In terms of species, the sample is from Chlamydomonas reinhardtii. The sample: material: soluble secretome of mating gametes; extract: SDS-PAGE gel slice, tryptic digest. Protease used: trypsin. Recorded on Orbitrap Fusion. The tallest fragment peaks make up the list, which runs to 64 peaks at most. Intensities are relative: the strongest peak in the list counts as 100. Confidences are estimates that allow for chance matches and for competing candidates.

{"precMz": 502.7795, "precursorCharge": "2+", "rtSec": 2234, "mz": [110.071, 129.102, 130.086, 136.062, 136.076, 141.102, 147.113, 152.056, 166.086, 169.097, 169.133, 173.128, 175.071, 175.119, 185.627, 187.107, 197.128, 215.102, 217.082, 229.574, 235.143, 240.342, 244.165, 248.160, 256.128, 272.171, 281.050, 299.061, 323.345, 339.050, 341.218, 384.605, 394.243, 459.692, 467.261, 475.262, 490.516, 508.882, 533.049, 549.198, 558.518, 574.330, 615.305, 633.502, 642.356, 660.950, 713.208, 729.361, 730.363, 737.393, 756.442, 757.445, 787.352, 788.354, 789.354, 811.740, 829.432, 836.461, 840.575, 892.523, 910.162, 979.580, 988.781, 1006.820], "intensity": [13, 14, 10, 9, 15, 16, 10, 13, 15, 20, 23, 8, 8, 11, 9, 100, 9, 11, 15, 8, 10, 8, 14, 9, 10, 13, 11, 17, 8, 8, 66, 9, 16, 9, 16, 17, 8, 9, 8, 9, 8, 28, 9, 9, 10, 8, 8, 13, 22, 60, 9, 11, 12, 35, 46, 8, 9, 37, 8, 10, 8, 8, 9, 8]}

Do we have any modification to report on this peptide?
Nope.

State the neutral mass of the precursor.
Computed: 1003.544 Da. Method: (m/z − 1.00728) × 2.

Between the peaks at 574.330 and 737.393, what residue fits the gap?
Taking the difference yields 163.063, in agreement with tyrosine (Y), residue mass 163.063.

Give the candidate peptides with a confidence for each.
APVYVTQAR
Certainty: very high

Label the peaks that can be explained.
y1	175.12
y4	475.26
y5	574.33
y6	737.39
y7	836.46
y8++	467.26
b2	169.10
a2	141.10
imm(Y)	136.08

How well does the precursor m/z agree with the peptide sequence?
We calculate m/z 502.7798, so the error is -0.6 ppm.

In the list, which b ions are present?
b2.

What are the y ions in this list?
y1, y4, y5, y6, y7 and y8.

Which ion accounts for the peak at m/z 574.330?
The signal at m/z 574.330 corresponds to y5, namely the last 5 residues (VTQAR), charge 1+.